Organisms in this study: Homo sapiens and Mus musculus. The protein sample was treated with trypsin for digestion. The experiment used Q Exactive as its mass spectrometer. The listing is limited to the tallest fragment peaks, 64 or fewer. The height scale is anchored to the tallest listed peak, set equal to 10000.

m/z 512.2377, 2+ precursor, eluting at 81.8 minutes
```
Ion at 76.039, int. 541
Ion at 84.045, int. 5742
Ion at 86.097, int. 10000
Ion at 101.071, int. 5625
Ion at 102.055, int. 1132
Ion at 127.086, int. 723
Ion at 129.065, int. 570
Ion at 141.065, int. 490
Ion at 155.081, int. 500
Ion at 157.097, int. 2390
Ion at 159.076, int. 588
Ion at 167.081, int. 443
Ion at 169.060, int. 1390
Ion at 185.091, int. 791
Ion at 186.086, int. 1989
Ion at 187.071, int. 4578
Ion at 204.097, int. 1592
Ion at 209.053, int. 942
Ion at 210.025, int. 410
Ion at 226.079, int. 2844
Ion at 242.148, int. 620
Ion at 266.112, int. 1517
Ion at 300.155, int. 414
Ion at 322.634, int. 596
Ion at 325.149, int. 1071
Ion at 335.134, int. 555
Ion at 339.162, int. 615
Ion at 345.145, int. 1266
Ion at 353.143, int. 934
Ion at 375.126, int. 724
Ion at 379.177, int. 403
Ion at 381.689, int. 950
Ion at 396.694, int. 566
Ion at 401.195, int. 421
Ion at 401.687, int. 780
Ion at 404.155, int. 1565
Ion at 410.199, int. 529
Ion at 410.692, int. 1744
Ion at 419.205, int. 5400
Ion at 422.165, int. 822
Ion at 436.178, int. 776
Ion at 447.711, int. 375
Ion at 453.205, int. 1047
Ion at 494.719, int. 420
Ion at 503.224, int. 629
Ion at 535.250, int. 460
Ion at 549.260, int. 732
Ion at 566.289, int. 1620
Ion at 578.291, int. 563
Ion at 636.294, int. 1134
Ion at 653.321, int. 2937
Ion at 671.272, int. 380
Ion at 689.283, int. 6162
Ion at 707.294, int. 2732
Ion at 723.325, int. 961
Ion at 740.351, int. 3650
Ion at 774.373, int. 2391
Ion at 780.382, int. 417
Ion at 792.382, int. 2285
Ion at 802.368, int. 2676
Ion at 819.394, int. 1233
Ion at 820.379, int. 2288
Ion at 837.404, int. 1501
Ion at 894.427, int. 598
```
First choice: not identified
Precursor neutral mass: 1022.461 Da